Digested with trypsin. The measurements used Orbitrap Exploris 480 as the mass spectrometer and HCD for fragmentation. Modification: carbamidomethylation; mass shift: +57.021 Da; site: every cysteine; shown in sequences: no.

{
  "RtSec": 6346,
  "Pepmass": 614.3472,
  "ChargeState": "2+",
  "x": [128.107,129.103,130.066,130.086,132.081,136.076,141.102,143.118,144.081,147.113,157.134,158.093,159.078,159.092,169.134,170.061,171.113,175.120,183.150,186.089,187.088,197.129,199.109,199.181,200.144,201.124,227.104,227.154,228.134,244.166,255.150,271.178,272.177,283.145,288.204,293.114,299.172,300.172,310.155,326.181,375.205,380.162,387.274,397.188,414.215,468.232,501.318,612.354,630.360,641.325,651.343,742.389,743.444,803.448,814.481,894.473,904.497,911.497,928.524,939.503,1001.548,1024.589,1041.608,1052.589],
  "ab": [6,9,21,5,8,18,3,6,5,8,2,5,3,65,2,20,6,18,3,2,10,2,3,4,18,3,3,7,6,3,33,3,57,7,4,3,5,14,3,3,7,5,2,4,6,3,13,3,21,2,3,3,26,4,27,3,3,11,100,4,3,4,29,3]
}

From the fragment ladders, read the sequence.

At charge 2+, a precursor m/z of 614.3472 gives a neutral mass of 1226.680 Da.

y ions in order from the C-terminus, measured from water plus a proton (19.018):
y1 175.120: +156.102 = R
y2 288.204: +113.084 = L/I
y3 387.274: +99.070 = V
y4 501.318: +114.044 = N
y5 630.360: +129.042 = E
y6 743.444: +113.084 = L/I
y7 814.481: +71.037 = A
y8 928.524: +114.043 = N
y9 1041.608: +113.084 = L/I
Last y ion to whole peptide (MH+): 186.08 = W

b ladder, read from the N-terminal end, beginning with a proton (1.007):
b2 300.172: +299.165 = possibly L/I + W (order not shown)
b3 414.215: +114.043 = N

The matched sequence, WLNALENVLR, has a theoretical mass of 1226.677 Da. Note that the steps do not separate L from I.

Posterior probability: 99%
Fragment matches: 928.524 (y8), 159.092 (imm. W), 272.177 (a2), 1041.608 (y9), 814.481 (y7), 743.444 (y6), 630.360 (y5), 175.120 (y1), 300.172 (b2), 501.318 (y4), 911.497 (y8-NH3), 414.215 (b3), 228.134 (int(LN)), 158.093 (y1-NH3), 299.172 (int(LNA)), 1024.589 (y9-NH3), 397.188 (b3-NH3), 288.204 (y2), 612.354 (y5-H2O), 271.178 (y2-NH3), 387.274 (y3), 186.089 (int(NA))